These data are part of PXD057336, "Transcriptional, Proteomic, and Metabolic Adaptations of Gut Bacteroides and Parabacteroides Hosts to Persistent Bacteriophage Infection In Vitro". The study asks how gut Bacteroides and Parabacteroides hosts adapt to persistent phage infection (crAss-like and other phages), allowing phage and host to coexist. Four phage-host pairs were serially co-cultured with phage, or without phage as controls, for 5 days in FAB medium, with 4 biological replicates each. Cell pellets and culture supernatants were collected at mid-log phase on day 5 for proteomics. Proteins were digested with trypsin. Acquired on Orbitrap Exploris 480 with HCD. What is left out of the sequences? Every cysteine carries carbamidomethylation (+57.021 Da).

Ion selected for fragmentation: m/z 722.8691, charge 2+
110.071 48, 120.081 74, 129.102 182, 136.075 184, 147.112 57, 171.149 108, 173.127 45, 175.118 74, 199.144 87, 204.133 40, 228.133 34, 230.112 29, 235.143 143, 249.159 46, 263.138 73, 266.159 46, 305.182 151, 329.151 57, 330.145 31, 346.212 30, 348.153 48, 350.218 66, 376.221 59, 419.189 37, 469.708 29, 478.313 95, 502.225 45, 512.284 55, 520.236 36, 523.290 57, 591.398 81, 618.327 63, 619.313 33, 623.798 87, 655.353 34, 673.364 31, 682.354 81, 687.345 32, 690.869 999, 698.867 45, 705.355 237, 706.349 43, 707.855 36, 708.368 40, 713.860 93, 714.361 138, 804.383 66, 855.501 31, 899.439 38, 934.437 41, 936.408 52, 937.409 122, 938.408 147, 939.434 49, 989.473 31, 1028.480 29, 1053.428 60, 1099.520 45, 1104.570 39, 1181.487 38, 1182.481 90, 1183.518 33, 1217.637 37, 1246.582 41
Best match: VVFAEGSHPNM[Oxidation]LK
How sure: 0.95
Mods: oxidation on M11
Chemical formula: C64H101N17O19S
Mass error: +3.9 ppm
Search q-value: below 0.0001
Neutral mass: 1443.724 Da
Order taken from the database: G6-H8, P9-L12
Fragment matches:
110.071 48 imm H, 120.081 74 imm F, 129.102 182 y1-H2O, 136.075 184 ?, 147.112 57 y1, 171.149 108 a2, 173.127 45 ?, 175.118 74 ?, 199.144 87 b2, 204.133 40 ?, 228.133 34 ?, 230.112 29 ?, 235.143 143 ?, 249.159 46 ?, 263.138 73 ?, 266.159 46 ?, 305.182 151 ?, 329.151 57 ?, 330.145 31 ?, 346.212 30 b3, 348.153 48 ?, 350.218 66 ?, 376.221 59 ?, 419.189 37 ?, 469.708 29 ?, 478.313 95 ?, 502.225 45 ?, 512.284 55 ?, 520.236 36 ?, 523.290 57 ?, 591.398 81 ?, 618.327 63 y5, 619.313 33 ?, 623.798 87 y11(2+), 655.353 34 ?, 673.364 31 ?, 682.354 81 ?, 687.345 32 ?, 690.869 999 parent-CH4SO(2+), 698.867 45 ?, 705.355 237 ?, 706.349 43 ?, 707.855 36 ?, 708.368 40 ?, 713.860 93 parent-H2O(2+), 714.361 138 parent-H2O(2+) M+1, 804.383 66 ?, 855.501 31 ?, 899.439 38 y8, 934.437 41 ?, 936.408 52 ?, 937.409 122 ?, 938.408 147 ?, 939.434 49 ?, 989.473 31 ?, 1028.480 29 y9, 1053.428 60 ?, 1099.520 45 y10, 1104.570 39 ?, 1181.487 38 ?, 1182.481 90 ?, 1183.518 33 ?, 1217.637 37 ?, 1246.582 41 y11